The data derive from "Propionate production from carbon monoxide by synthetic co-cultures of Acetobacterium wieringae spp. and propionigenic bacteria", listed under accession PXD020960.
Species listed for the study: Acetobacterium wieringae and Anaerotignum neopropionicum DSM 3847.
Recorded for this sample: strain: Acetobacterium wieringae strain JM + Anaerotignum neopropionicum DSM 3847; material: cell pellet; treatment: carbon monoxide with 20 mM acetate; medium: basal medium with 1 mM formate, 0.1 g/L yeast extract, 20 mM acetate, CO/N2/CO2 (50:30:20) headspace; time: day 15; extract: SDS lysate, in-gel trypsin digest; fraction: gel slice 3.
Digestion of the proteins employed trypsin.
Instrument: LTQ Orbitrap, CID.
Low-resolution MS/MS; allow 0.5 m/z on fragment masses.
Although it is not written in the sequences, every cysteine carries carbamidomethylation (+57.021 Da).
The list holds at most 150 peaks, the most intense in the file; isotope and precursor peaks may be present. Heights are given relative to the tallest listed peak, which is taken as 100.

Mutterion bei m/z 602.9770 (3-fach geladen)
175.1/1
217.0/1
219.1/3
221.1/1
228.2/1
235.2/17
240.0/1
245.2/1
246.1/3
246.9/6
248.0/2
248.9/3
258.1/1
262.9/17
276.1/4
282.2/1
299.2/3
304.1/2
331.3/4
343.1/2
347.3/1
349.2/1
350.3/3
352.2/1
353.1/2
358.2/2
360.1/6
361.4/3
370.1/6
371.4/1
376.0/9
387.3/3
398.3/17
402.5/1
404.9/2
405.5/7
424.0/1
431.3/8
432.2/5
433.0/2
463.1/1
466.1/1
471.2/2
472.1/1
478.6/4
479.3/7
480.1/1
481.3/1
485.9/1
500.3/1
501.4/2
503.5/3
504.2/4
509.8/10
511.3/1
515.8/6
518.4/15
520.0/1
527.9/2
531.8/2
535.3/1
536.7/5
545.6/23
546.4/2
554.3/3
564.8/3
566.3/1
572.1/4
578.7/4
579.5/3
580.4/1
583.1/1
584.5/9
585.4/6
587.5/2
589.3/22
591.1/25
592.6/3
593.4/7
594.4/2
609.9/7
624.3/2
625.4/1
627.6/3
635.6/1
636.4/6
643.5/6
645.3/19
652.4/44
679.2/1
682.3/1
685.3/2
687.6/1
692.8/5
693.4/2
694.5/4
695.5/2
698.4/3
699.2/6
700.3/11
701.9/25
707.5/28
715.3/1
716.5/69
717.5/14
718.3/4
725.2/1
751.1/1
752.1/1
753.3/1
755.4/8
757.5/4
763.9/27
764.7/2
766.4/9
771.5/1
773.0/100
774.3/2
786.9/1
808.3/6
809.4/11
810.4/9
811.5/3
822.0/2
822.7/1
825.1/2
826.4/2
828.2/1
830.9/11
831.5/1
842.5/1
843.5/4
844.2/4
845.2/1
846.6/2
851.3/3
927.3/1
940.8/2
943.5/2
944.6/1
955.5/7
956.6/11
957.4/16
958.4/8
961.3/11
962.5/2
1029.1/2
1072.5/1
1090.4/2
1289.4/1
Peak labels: y2 = 276.1; y4 = 518.4; y5 = 589.3; y11(2+) = 652.4; y12(2+) = 716.5; y13(2+) = 773.0; b2 = 262.9; b3 = 376.0; b4 = 504.2; b10(2+) = 609.9; b11(2+) = 645.3; b12(2+) = 701.9; b13(2+) = 766.4; b14(2+) = 830.9; y6-H2O = 699.2; y12-H2O(2+) = 707.5; y13-H2O(2+) = 763.9; b9(2+) or y9(2+) = 545.6; b6-H2O or y6-NH3 = 700.3; y8 or b8 = 961.3
Best candidate: DFLQTIKDEQALEEK
Posterior probability: 0.99
Modified residues: none; Molecular formula: C79H127N19O29; Calculated mass: 1805.9047 Da; Residues whose order the peaks leave open: D1-F2, T5-Q10